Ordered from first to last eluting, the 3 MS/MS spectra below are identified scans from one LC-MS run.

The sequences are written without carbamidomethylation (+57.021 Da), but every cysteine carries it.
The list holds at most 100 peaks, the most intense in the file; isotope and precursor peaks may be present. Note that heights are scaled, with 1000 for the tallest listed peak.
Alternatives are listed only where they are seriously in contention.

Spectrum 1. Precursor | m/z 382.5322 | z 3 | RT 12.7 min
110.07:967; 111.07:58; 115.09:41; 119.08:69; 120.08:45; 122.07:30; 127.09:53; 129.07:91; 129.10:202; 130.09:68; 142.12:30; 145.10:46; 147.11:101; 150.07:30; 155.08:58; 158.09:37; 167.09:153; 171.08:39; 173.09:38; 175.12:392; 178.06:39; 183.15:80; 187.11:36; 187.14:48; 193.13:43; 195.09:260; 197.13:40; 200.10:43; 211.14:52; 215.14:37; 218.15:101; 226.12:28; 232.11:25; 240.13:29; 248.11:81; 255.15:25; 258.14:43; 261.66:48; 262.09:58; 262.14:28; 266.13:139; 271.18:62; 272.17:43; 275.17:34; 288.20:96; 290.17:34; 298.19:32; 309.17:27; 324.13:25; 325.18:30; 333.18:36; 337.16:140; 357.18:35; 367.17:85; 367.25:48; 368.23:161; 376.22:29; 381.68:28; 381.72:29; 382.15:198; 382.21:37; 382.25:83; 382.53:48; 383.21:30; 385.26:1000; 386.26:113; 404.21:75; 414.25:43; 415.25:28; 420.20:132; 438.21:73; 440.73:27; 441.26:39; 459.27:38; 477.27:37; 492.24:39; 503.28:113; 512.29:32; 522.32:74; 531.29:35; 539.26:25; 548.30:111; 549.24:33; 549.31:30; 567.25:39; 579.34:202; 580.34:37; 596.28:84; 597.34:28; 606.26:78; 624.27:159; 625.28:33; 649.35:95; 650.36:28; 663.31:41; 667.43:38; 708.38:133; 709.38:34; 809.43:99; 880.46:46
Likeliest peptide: HGAATEGHPLR
Probability: 99%
Assigned peaks:
immonium H	110.07
immonium H 13C	111.07
internal GA	129.07
internal AT-28	145.10
internal AT-18	155.08
y1-17	158.09
a2	167.09
internal AT	173.09
y1	175.12
internal PL-28	183.15
y3^2	193.13
b2	195.09
internal GAA	200.10
internal PL	211.14
b3-18	248.11
y4^2	261.66
b3	266.13
y2-17	271.18
y2	288.20
y5^2	290.17
a4	309.17
internal EGH	324.13
b4	337.16
y3-18	367.25
y3-17	368.23
precursor^3	382.53
y3	385.26
y3 13C	386.26
b5-18	420.20
b5	438.21
y8^2	440.73
y4	522.32
a6	539.26
b6-18	549.24
b6	567.25
y5	579.34
y5 13C	580.34
a7	596.28
b7-18	606.26
b7	624.27
b7 13C	625.28
y6	708.38
y6 13C	709.38
y7	809.43
y8	880.46

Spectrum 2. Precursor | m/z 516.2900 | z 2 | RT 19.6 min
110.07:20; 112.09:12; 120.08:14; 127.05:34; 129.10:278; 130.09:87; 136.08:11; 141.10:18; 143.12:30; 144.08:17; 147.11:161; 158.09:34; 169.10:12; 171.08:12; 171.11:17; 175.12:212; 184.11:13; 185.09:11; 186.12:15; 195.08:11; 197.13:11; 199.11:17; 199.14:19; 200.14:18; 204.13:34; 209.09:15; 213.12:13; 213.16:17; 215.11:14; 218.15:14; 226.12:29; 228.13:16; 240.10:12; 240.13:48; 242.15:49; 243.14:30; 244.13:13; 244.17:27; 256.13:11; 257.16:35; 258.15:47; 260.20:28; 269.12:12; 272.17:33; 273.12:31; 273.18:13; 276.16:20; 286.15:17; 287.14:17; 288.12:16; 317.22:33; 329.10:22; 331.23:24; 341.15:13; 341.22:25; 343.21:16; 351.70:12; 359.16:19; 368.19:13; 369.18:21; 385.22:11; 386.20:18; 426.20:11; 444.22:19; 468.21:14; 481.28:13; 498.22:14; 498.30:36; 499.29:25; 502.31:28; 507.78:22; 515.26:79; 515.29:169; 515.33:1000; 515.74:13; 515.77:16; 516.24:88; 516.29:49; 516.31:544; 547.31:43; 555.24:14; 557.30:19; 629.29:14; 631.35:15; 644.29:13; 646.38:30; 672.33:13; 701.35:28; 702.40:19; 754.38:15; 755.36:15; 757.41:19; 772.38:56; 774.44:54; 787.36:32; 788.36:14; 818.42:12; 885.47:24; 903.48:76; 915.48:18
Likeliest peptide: KEQVSEAIK
Probability: 99%
Assigned peaks:
y1-18	129.10
y1-17	130.09
y1	147.11
b2-18	240.13
b2	258.15
y2	260.20
internal SEA	288.12
y3	331.23
b3-18	368.19
b3-17	369.18
b3	386.20
precursor-17^2	507.78
precursor^2	516.29
y5	547.31
y6	646.38
b6	701.35
b7-18	754.38
b7-17	755.36
y7-17	757.41
b7	772.38
y7	774.44
b8	885.47
y8	903.48

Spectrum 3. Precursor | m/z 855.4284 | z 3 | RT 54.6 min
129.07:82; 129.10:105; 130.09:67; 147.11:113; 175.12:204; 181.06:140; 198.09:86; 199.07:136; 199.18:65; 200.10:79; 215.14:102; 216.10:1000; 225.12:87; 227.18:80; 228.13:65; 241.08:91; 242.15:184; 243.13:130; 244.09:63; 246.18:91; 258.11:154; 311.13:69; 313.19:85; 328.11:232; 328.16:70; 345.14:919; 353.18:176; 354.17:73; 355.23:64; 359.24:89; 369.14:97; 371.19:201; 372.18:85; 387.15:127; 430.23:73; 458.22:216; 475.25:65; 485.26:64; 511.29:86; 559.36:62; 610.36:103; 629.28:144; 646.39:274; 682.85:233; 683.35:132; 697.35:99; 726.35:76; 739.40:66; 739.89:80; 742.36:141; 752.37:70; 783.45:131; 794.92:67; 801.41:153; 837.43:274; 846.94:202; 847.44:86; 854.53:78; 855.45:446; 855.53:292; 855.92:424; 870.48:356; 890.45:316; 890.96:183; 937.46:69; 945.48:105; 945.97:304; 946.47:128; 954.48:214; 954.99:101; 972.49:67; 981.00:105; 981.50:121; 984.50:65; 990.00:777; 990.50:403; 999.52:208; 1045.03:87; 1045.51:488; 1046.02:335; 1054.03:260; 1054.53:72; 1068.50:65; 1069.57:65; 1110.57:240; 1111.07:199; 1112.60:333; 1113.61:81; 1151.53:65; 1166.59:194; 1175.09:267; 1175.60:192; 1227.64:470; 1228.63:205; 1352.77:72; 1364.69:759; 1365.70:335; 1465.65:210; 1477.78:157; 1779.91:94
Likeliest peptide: SQELQAQSSQIHDLESHSTVLAR
Probability: 99%
Assigned peaks:
y1	175.12
b2-18	198.09
b2-17	199.07
internal QA	200.10
internal EL-28	215.14
b2	216.10
internal EL-18	225.12
internal LQ	242.15
internal EL	243.13
internal QE	258.11
internal LQA	313.19
b3-17	328.11
internal QAQ	328.16
b3	345.14
internal QEL-18	353.18
y3	359.24
internal QEL	371.19
a4	430.23
b4	458.22
y5	559.36
y6	646.39
y12^2	682.85
y12^2 13C	683.35
y13^2	739.40
y13^2 13C	739.89
y7	783.45
y14-17^2	794.92
y15^2	846.94
y15^2 13C	847.44
y8	870.48
y16^2	890.45
y16^2 13C	890.96
y17-18^2	945.48
y17-17^2	945.97
y17-17^2 13C	946.47
y17^2	954.48
y18-18^2	981.00
y18-18^2 13C	981.50
y18^2	990.00
y18^2 13C	990.50
y9	999.52
y19-18^2	1045.03
y19-17^2	1045.51
y19-17^2 13C	1046.02
y19^2	1054.03
y19^2 13C	1054.53
y20^2	1110.57
y20^2 13C	1111.07
y10	1112.60
y10 13C	1113.61
y21-17^2	1166.59
y21^2	1175.09
y21^2 13C	1175.60
y11	1227.64
y11 13C	1228.63
y12	1364.69
y12 13C	1365.70
y13	1477.78
y16	1779.91

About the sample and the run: The material is from Homo sapiens. Recorded for this sample: clinical group: histologically normal; time: adult; material: natural killer cells; extract: SDS-PAGE gel protein fractionation; method: gel fractionation, LTQ Orbitrap Elite; fraction: 05. Digested with trypsin. Ion dissociation was performed by HCD.